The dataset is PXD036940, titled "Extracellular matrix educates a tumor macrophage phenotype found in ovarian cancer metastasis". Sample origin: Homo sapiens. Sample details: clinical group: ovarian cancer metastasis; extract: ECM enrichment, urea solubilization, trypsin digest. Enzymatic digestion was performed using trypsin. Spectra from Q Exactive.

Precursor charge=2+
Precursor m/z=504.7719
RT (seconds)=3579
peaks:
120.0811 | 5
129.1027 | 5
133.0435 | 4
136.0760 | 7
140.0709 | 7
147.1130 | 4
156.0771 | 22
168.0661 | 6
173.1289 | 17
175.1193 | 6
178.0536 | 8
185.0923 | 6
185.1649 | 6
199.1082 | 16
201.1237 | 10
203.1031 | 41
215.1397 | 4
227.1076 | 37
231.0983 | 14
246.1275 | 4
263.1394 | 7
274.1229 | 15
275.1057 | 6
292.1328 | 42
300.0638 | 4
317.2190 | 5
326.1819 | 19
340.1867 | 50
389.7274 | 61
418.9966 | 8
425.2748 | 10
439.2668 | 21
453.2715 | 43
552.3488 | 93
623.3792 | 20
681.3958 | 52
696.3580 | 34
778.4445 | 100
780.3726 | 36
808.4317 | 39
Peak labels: 156.0771 [y(1) +H] | 326.1819 [y(3) +VA] | 439.2668 [y(4) +L] | 552.3488 [y(5) +L] | 681.3958 [y(6) +E] | 778.4445 [y(7) +P] | 389.7274 [y(7)++] | 231.0983 [b(2) +TE] | 203.1031 [a(2)] | 340.1867 [PEL internal] | 453.2715 [PELL internal] | 623.3792 [PELLVA internal]
Proposed peptide: TEPELLVAH
Assignment confidence: 99%
Mods: none
Molecular formula: C45H73N11O15
Calculated mass: 1007.5288 Da
Precursor mass error: +0.5 ppm
Explained intensity: 60%
Protein match: Heme oxygenase 1 (HMOX1, P09601)
Position in protein: 124-132
Protein's organism: Homo sapiens
Peptide ends: one end was not made by the enzyme
Order not fixed by the main ion series: T1-E2, V7-A8